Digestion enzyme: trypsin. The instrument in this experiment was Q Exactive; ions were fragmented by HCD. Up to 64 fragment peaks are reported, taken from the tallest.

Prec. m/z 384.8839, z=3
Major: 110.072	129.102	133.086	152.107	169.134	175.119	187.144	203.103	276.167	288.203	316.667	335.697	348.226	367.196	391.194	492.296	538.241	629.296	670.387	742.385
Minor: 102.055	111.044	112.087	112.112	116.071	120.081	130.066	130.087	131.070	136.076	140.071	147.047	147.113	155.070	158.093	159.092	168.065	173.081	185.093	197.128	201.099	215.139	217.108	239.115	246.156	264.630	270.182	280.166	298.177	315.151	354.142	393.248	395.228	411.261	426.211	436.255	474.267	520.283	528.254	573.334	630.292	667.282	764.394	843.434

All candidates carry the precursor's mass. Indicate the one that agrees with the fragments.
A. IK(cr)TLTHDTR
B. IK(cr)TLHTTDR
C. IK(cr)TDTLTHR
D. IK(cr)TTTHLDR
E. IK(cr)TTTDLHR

Answer A: IK(cr)TLTHDTR.

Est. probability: 0.99
Peak identities:
* 276.167 = y2
* 175.119 = y1
* 110.072 = imm. H
* 629.296 = y5
* 391.194 = y3
* 742.385 = y6
* 843.434 = y7
* 264.630 = y4++
* 315.151 = y5++
* 528.254 = y4
* 520.283 = y8++
* 158.093 = y1-NH3
* 112.087 = imm. R-NH3
* 393.248 = b3-H2O
* 197.128 = b3-H2O++
* 411.261 = b3
* 354.142 = int. THD